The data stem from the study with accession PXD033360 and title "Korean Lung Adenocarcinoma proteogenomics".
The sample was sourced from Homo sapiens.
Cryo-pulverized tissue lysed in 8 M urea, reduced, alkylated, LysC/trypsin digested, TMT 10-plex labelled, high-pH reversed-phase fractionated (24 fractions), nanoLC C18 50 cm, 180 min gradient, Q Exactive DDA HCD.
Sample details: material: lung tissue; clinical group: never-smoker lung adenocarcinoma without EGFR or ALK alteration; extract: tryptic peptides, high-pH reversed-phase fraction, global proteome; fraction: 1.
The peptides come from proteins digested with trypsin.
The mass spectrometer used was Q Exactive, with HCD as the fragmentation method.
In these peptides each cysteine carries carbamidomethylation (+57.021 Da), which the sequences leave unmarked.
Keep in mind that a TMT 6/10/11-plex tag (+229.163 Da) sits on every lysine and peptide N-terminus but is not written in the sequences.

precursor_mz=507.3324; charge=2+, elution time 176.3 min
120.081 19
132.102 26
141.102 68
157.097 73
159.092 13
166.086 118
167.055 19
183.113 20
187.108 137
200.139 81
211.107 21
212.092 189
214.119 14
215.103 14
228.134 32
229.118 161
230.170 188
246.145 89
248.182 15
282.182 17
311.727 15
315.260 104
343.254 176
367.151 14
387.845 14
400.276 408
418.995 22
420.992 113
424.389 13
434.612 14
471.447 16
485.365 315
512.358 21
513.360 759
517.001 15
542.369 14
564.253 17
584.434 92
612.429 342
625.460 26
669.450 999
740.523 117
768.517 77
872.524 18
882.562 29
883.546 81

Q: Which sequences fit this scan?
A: LGLVGVNL
Chance of being right: 99%

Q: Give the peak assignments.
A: 132.102 -> y_1, 157.097 -> int(VG), 214.119 -> int(VN), 228.134 -> y_2-H2O, 229.118 -> y_2-NH3, 230.170 -> intact tag, 246.145 -> y_2, 315.260 -> a_1, 343.254 -> b_1, 400.276 -> b_2, 485.365 -> a_3, 513.360 -> b_3, 584.434 -> a_4, 612.429 -> b_4, 669.450 -> b_5, 740.523 -> a_6, 768.517 -> b_6, 882.562 -> b_7

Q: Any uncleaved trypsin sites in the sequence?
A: Missed sites: 0.

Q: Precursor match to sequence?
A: The computed m/z is 507.3315; the error is therefore +1.8 ppm.

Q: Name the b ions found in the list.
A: b1, b2, b3, b4, b5, b6 and b7.